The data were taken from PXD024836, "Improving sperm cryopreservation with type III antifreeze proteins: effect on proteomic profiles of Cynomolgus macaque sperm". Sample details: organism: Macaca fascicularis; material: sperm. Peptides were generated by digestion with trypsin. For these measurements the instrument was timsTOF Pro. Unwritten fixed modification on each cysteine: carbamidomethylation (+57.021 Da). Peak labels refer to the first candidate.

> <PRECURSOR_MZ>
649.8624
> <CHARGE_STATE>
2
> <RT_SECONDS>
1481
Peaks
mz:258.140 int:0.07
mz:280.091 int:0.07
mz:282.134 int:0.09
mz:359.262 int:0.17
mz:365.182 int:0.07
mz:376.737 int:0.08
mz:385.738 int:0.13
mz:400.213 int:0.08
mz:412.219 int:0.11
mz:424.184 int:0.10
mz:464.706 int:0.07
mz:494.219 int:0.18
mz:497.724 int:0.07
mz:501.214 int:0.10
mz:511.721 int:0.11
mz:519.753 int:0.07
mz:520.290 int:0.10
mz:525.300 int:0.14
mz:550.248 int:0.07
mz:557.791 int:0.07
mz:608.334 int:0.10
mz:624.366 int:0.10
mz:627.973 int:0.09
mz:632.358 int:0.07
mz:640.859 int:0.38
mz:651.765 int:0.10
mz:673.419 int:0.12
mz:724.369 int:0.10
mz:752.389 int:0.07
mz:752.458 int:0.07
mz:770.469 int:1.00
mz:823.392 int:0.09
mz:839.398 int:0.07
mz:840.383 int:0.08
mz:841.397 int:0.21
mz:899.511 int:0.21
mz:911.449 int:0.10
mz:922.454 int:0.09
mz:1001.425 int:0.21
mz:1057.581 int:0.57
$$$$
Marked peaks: 359.262 (y3 +LVK); 673.419 (y6 +SQV); 770.469 (y7 +P); 385.738 (y7²⁺); 899.511 (y8 +E); 1057.581 (y10 +GT); 400.213 (b4); 841.397 (b8); 752.458 (y7-H2O); 376.737 (y7-H2O²⁺); 520.290 (y10-H2O²⁺); 823.392 (b8-H2O); 922.454 (b9-H2O); 640.859 (precursor-H2O²⁺); 525.300 (internal PSQVL); 624.366 (internal PSQVLV)
Putative IDs: {"QLGTEPSQVLVK": 0.99}
Molecular formula: C57H99N15O19; Precursor error: -10.7 ppm; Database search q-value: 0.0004; Precursor neutral mass: 1297.710 Da